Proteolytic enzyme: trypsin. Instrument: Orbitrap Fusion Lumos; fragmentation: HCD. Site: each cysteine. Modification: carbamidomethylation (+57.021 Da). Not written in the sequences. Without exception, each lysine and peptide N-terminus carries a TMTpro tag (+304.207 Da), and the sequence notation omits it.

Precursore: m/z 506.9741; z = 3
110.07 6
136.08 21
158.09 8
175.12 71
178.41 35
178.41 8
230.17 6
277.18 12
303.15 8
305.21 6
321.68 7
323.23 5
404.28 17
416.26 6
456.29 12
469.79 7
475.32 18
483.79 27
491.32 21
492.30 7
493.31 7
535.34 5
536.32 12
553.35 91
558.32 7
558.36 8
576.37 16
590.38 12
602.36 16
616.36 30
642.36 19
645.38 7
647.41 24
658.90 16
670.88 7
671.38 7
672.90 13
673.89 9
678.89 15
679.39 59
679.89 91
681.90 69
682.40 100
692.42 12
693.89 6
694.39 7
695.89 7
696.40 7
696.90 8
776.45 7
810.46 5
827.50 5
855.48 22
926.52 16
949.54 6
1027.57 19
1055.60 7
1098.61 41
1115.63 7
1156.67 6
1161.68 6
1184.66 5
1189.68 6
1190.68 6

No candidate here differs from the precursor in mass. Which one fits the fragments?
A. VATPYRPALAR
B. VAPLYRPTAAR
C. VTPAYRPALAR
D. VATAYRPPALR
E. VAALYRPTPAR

The answer is D. Totals of matched b and y ions: 7 for A, 6 for B, 5 for C, 14 for D and 6 for E.

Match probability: 99%
What each peak is: {"immonium Y": 136.08, "y1-NH3+": 158.09, "y1+": 175.12, "y5++": 277.18, "whole tag": 305.21, "b1+": 404.28, "y4+": 456.29, "b2+": 475.32, "b6++": 483.79, "y5-NH3+": 536.32, "y5+": 553.35, "y10++": 558.32, "b3-H2O+": 558.36, "b3+": 576.37, "b9++": 616.36, "b4+": 647.41, "b10++": 672.90, "y6-NH3+": 692.42, "b5+": 810.46, "y7-NH3+": 855.48, "y8-NH3+": 926.52, "b6-NH3+": 949.54, "y9-NH3+": 1027.57, "y10-NH3+": 1098.61, "y10+": 1115.63}